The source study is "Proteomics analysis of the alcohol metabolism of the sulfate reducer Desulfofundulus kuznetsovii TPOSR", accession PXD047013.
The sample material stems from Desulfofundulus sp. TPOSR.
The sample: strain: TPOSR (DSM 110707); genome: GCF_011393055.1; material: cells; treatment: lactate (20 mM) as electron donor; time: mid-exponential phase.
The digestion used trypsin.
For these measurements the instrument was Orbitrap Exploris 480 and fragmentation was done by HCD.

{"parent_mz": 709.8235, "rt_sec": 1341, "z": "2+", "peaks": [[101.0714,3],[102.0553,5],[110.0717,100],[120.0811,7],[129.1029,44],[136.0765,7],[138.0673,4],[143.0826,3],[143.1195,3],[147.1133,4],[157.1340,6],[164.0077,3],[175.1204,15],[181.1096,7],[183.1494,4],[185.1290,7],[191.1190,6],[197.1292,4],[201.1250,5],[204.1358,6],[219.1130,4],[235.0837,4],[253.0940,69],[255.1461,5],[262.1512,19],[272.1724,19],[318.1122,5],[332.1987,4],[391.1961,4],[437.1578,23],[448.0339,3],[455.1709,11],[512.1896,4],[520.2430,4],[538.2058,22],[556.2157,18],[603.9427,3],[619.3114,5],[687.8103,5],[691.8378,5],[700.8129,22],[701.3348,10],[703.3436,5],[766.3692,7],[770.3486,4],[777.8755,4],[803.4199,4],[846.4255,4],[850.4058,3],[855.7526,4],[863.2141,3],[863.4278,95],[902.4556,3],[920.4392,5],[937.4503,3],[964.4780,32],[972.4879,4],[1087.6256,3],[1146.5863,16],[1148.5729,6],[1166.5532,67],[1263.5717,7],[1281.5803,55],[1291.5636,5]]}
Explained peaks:
y1 +R: 175.12
y2 +S: 262.15
y3 +E: 391.20
y4 +E: 520.24
y5 +V: 619.31
y6 +F: 766.37
y7 +P: 863.43
y8 +T: 964.48
y9 +W[+15.9949]: 1166.55
y10 +D: 1281.58
b2 +HD: 253.09
b3 +W[+15.9949]: 455.17
b4 +T: 556.22
y10-H2O: 1263.57
b2-H2O: 235.08
b3-H2O: 437.16
b4-H2O: 538.21
p-H2O++: 700.81
DW[+15.9949] internal: 318.11
E immonium: 102.06
H immonium: 110.07
F immonium: 120.08
Potential peptides:
#1 HDW[+15.9949]TPFVEESR, 0.90
PTMs: oxidation on W3; Elemental formula: C63H87N17O21; Monoisotopic mass: 1417.6262 Da; Mass error: +4.4 ppm; Cleavages seen: 10 of 10; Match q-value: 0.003; Measured neutral mass: 1417.632 Da; Stretches of unproven order: none